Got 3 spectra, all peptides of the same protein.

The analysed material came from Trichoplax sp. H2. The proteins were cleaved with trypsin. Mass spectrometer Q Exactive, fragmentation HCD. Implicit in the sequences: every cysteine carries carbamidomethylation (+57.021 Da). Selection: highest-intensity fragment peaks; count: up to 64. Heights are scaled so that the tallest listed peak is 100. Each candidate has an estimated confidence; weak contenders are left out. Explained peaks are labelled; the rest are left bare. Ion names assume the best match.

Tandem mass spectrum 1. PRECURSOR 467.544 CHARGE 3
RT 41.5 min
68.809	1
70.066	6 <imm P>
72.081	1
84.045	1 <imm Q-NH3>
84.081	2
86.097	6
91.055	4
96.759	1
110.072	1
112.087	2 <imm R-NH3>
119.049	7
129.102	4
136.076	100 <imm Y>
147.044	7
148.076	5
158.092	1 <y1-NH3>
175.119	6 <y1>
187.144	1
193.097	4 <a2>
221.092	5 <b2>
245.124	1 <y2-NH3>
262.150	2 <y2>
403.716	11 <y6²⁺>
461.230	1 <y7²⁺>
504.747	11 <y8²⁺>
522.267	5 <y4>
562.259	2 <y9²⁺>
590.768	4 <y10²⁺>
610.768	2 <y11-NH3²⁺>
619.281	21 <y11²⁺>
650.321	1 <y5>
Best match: YGGDSDRQPYSR (confidence 99%)

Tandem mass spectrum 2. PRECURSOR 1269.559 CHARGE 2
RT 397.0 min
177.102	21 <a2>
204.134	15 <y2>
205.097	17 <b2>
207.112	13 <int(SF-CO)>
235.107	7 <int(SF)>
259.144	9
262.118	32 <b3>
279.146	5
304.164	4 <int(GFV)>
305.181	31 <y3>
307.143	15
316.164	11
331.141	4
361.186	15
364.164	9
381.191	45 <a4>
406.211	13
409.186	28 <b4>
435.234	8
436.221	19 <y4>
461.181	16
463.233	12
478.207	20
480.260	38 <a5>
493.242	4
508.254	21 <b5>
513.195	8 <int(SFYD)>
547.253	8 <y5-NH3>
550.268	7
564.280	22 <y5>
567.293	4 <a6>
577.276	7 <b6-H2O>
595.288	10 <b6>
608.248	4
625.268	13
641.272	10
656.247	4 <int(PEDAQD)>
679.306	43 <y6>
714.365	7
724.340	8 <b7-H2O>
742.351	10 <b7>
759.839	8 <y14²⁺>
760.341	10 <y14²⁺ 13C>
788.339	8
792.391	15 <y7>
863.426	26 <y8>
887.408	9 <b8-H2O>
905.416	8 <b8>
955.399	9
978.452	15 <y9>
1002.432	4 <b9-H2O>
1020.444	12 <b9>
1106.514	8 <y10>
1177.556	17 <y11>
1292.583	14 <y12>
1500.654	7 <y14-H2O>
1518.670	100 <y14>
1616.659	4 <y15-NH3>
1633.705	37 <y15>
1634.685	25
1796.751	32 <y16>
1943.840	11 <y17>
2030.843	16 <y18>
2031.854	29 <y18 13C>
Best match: GFGFVSFYDPEDAQDAIDQMTGK (confidence 99%)

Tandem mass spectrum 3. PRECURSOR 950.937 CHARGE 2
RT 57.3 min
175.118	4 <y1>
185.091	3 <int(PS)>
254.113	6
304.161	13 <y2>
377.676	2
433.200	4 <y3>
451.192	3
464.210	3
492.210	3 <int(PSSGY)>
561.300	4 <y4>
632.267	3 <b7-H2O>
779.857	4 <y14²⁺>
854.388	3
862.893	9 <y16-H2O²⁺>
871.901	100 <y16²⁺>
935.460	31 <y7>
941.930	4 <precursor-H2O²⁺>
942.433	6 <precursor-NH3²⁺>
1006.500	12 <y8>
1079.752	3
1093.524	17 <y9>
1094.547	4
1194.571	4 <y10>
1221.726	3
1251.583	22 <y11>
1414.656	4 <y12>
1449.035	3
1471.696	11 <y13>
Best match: SAPSSGYGTSAPYNKEER (confidence 99%)

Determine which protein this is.
RRM domain-containing protein (TRIADDRAFT_51418, B3RIY8, Trichoplax adhaerens).

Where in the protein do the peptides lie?
GFGFVSFYDPEDAQDAIDQMTGK (56-78), YGGDSDRQPYSR (158-169), SAPSSGYGTSAPYNKEER (191-208).

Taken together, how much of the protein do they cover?
16% (53 of 330 residues).